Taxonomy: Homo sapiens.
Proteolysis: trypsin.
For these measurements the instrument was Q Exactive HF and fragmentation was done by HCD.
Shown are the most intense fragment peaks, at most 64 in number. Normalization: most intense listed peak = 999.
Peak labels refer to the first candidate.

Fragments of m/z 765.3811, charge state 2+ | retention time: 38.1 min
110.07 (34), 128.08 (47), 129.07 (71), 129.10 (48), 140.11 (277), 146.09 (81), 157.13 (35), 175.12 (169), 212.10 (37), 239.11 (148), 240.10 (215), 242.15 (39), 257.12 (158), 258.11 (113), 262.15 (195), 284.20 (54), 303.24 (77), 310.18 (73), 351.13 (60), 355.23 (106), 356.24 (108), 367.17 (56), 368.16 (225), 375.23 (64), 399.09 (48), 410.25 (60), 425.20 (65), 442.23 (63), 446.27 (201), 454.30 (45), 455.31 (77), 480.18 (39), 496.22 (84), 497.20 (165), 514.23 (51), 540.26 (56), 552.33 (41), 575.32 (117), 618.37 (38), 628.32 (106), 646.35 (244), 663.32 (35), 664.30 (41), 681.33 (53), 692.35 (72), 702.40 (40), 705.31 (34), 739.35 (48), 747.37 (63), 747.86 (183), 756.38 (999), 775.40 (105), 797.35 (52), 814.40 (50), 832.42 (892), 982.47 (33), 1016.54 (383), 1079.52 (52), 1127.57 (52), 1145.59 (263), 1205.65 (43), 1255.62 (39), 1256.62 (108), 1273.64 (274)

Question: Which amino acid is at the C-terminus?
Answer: R, arginine.

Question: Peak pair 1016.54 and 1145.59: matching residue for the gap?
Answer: The spacing comes out at 129.05. That corresponds to glutamate (E), residue mass 129.04.

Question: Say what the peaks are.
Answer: 175.12 y1 +R, 262.15 y2 +S, 375.23 y3 +L, 446.27 y4 +A, 575.32 y5 +E, 646.35 y6 +A, 775.40 y7 +E, 832.42 y8 +G, 1016.54 y9 +K[+56.0262], 1145.59 y10 +E, 1273.64 y11 +Q, 257.12 b2 +QQ, 514.23 b4 +QE, 814.40 y8-H2O, 1127.57 y10-H2O, 1255.62 y11-H2O, 1256.62 y11-NH3, 628.32 y11-H2O^2+, 692.35 y12-H2O^2+, 239.11 b2-H2O, 240.10 b2-NH3, 367.17 b3-H2O, 368.16 b3-NH3, 496.22 b4-H2O, 497.20 b4-NH3, 681.33 b5-NH3, 756.38 precursor-H2O^2+, 242.15 K[+56.0262]G internal, 258.11 QE internal, 442.23 QEK[+56.0262] internal

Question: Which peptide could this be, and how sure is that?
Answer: QQQEK[+56.0262]GEAEALSR, probability 90%

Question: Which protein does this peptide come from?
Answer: Partner of Y14 and mago (PYM1, Q9BRP8), residues 99 to 111.